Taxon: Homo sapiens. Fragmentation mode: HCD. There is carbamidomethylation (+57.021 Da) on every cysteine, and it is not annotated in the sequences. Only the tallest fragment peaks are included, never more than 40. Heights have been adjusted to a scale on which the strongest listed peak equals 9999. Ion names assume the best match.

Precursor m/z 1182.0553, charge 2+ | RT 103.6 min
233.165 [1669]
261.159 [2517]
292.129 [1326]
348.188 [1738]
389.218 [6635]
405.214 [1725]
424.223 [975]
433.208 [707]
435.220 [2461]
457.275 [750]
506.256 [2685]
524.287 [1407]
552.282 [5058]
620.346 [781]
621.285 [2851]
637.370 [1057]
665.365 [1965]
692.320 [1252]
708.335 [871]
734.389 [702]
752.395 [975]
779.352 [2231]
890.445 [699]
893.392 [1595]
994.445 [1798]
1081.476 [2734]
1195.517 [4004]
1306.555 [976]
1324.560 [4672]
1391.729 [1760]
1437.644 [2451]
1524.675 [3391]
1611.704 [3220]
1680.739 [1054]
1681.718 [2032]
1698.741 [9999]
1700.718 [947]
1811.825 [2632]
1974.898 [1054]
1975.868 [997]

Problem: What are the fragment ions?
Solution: {"y3 +SNK": 348.188, "y4 +S": 435.220, "y5 +A": 506.256, "y6 +D": 621.285, "y7 +A": 692.320, "y8 +S": 779.352, "y9 +N": 893.392, "y10 +T": 994.445, "y11 +S": 1081.476, "y12 +N": 1195.517, "y13 +E": 1324.560, "y14 +L": 1437.644, "y15 +S": 1524.675, "y16 +S": 1611.704, "y17 +S": 1698.741, "y18 +I": 1811.825, "y19 +Y": 1974.898, "b2 +FL": 261.159, "b3 +Q": 389.218, "b4 +Y": 552.282, "b5 +I": 665.365, "b6 +S": 752.395, "y13-H2O": 1306.555, "y17-H2O": 1680.739, "y17-NH3": 1681.718, "b6-H2O": 734.389, "a2": 233.165, "a4": 524.287, "a5": 637.370, "int(QY)": 292.129, "int(LQY)": 405.214}

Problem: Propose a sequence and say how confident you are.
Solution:
#1 FLQYISSSLENSTNSADASSNK, probability 99%

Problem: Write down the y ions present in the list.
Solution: y3, y4, y5, y6, y7, y8, y9, y10, y11, y12, y13, y14, y15, y16, y17, y18 and y19.

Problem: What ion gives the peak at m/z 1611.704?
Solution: Ion: y16. m/z: 1611.704. Corresponds to the last 16 residues (SSLENSTNSADASSNK), charge 1+.